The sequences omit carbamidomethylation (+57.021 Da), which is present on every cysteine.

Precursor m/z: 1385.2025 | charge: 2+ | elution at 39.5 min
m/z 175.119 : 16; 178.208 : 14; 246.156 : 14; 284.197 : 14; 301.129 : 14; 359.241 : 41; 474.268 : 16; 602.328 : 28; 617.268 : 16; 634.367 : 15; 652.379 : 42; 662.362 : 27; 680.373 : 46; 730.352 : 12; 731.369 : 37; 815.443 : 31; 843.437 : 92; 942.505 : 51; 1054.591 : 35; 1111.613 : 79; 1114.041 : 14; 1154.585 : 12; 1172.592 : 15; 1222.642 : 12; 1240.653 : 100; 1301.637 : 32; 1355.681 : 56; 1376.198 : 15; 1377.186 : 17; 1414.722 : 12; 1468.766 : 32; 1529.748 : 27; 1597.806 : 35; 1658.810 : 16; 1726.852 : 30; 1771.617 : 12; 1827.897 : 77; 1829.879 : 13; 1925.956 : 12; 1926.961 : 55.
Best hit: IIGATSHYVTEELDEGPIIEQDIAR (0.99)
PTMs: none | Theoretical neutral mass: 2768.3869 Da | Explained intensity: 91% | Bond coverage: 19 of 24 | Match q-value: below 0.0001 | Protein: Formyltetrahydrofolate deformylase (purU, A5FHG8) | Position in protein: 215-239
Annotated peaks: 1240.653: y11 | 843.437: b8 | 1111.613: y10 | 1827.897: y16 | 1355.681: y12 | 1926.961: y17 | 942.505: b9 | 680.373: b7 | 652.379: a7 | 359.241: y3 | 731.369: y6 | 1054.591: y9 | 1597.806: y14 | 1468.766: y13 | 1301.637: b12 | 815.443: a8 | 1726.852: y15 | 602.328: y5 | 1529.748: b14 | 662.362: b7-H2O | 474.268: y4 | 175.119: y1 | 1376.198: parent-H2O++ | 1172.592: b11 | 284.197: b3 | 1114.041: y19++ | 246.156: y2 | 301.129: int(HY) | 1414.722: b13 | 1222.642: y11-H2O | 1154.585: b11-H2O | 1925.956: b18

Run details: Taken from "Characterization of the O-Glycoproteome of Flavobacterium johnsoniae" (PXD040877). Sample organism: Flavobacterium johnsoniae UW101. Sample conditions: strain: UW101; extract: SDS-PAGE gel bands, trypsin digest. Protease: trypsin. The peptides were measured on Orbitrap Fusion Lumos.